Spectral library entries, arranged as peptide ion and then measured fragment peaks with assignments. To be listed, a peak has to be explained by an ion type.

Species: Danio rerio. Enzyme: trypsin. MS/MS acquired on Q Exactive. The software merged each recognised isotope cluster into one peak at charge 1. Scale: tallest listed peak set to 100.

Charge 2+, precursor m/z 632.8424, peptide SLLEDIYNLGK
102.055/5 imm. E
129.102/11 y(1)-18
130.086/6 y(1)-17
136.076/19 imm. Y
147.113/9 y(1)
173.128/100 a(2)
199.180/3 internal-LL-28
200.138/2 internal-NL-28
201.123/63 b(2)
204.134/11 y(2)
215.139/14 internal-LE-28
227.176/3 internal-LL
228.134/2 internal-NL
229.118/4 internal-DI
243.134/13 internal-LE
245.076/2 internal-ED
278.113/6 internal-YN
296.197/2 b(3)-18
314.207/7 b(3)
317.218/11 y(3)
358.160/13 internal-LED
391.197/4 internal-IYN
414.235/4 y(4)-17
431.261/13 y(4)
443.252/3 b(4)
506.223/2 internal-DIYN
594.323/19 y(5)
707.406/11 y(6)
822.434/35 y(7)
933.468/5 y(8)-18
934.452/4 y(8)-17
951.478/38 y(8)
1064.562/27 y(9)
Confidence: very high

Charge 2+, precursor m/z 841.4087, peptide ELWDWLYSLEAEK
102.055/3 a(1)
129.103/4 y(1)-18
147.113/7 y(1)
159.092/100 imm. W
201.123/4 internal-SL
215.139/44 a(2)
225.123/5 b(2)-18
243.134/18 b(2)
258.145/4 y(2)-18
272.175/5 internal-LW-28
274.118/2 internal-WD-28
276.156/6 y(2)
300.170/4 internal-LW
302.113/29 internal-WD
347.191/15 y(3)
401.203/3 internal-SLEA
411.202/8 b(3)-18
415.197/9 internal-LWD
476.236/9 y(4)
488.191/6 internal-WDW
526.228/10 b(4)-18
544.241/7 b(4)
589.318/9 y(5)
676.345/26 y(6)
712.309/3 b(5)-18
730.317/3 b(5)
839.413/52 y(7)
952.496/37 y(8)
1138.573/19 y(9)
1253.590/25 y(10)
1439.662/6 y(11)
Confidence: very high

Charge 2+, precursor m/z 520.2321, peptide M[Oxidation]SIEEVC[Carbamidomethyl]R
102.055/6 imm. E
112.087/5 imm. R-17
158.092/5 y(1)-17
171.076/8 b(2)-64
175.119/26 y(1)
207.080/17 a(2)
235.074/32 b(2)
284.159/7 b(3)-64
318.123/8 y(2)-17
330.148/7 b(3)-18
335.149/13 y(2)
348.158/15 b(3)
434.218/26 y(3)
488.228/5 parent-64^2+
563.260/38 y(4)
674.289/15 y(5)-18
692.301/100 y(5)
805.386/40 y(6)
892.418/25 y(7)
Confidence: very high